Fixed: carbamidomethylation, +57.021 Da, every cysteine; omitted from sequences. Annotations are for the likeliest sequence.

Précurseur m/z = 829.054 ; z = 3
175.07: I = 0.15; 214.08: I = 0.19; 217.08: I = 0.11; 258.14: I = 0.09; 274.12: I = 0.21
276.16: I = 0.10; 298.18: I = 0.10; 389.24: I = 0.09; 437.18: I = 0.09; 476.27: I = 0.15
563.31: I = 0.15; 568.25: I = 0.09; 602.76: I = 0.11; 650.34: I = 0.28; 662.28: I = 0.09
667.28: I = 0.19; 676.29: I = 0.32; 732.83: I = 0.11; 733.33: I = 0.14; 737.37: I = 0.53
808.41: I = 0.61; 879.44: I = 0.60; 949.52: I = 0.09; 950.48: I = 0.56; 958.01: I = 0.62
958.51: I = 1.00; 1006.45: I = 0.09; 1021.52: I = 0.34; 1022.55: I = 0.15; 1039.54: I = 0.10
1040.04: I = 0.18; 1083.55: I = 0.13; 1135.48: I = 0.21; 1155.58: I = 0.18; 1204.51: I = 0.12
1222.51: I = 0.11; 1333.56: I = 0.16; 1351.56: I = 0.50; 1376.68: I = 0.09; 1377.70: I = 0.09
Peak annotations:
276.16  y2+ +EK
389.24  y3+ +L
476.27  y4+ +S
563.31  y5+ +S
650.34  y6+ +S
737.37  y7+ +S
808.41  y8+ +A
879.44  y9+ +A
950.48  y10+ +A
1021.52  y11+ +A
274.12  b2+ +LC
437.18  b3+ +Y
1006.45  b8+
1135.48  b9+ +E
568.25  b9++
1222.51  b10+ +S
1351.56  b11+ +E
676.29  b11++
732.83  b12++ +L
258.14  y2-H2O+
1204.51  b10-H2O+
602.76  b10-H2O++
1333.56  b11-H2O+
667.28  b11-H2O++
175.07  internal SS
217.08  internal ES
733.33  b12++ iso1
Assignment: LCYVAHDFESELAAAASSSSLEK, 90%
PTMs: only the fixed ones
Formula: C107H165N27O39S
Calculated mass: 2484.1479 Da
Backbone bonds with an ion: 16 of 22
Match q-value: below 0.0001

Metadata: The runs appear to be proteomic (1 µg total) injections of what may be sand samples, possibly extracted with acetic acid. They fall into two groups (e1 and e2) with three runs each. The proteins were cleaved with trypsin. For these spectra the fragmentation method was HCD.